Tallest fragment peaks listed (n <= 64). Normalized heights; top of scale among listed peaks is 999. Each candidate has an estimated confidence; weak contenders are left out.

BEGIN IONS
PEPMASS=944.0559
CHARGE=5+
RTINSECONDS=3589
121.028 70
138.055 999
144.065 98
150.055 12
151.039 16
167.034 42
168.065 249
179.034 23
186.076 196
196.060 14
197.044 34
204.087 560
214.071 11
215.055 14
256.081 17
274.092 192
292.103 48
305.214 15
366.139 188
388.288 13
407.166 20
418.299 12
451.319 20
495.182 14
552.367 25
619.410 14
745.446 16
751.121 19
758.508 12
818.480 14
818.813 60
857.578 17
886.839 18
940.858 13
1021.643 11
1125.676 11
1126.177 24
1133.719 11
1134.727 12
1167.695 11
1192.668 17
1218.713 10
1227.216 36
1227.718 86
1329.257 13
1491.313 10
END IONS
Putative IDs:
#1 (tmtpro)-LLQVVYLHSNNITK(tmtpro), glycosylated (about 2466 Da of glycan, composition uncertain) 90%
Neutral mass: 4715.243 Da
Peak assignments: 138.055 [oxonium HexNAc fragment] | 144.065 [oxonium HexNAc fragment] | 168.065 [oxonium HexNAc-2H2O] | 186.076 [oxonium HexNAc-H2O] | 204.087 [oxonium HexNAc] | 274.092 [oxonium NeuAc-H2O] | 292.103 [oxonium NeuAc] | 305.214 [intact tag] | 366.139 [oxonium HexHexNAc] | 418.299 [b1] | 451.319 [y1] | 552.367 [y2] | 758.508 [b4] | 818.480 [Y1³⁺] | 857.578 [b5] | 1125.676 [Y0²⁺] | 1126.177 [Y0²⁺ iso1] | 1133.719 [b7] | 1134.727 [b7 iso1] | 1227.216 [Y1²⁺] | 1227.718 [Y1²⁺ iso1]

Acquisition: Species of origin: Homo sapiens. Recorded for this sample: material: aortic valve leaflet; extract: guanidine HCl extract, glycopeptide enriched (HILIC-Z); multiplexed groups: control valve, noncalcified and calcified regions of diseased valve, pooled reference. Protein digestion was performed with trypsin. The spectra come from Orbitrap Ascend, and fragmentation was by HCD.